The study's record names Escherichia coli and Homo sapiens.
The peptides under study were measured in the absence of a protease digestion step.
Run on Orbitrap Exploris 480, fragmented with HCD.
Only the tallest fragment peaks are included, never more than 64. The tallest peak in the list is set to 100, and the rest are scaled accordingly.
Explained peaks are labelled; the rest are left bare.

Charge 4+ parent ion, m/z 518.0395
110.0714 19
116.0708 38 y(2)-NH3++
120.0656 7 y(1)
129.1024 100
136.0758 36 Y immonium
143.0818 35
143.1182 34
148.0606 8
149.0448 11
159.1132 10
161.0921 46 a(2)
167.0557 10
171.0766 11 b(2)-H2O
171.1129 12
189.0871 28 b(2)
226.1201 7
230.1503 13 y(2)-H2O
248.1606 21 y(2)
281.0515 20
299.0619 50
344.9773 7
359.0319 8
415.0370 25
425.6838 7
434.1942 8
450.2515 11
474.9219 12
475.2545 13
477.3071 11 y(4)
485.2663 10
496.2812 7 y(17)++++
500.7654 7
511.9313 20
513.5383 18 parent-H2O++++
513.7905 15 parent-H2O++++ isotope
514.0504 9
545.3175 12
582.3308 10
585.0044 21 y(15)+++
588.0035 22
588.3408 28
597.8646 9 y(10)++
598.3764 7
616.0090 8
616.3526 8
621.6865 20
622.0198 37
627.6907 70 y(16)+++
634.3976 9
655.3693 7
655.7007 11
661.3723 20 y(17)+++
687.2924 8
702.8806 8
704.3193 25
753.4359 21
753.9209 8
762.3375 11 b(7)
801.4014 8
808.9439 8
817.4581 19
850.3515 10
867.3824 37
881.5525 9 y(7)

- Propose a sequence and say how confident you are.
  * STQSRDSINKAKYLTKKT | 0.99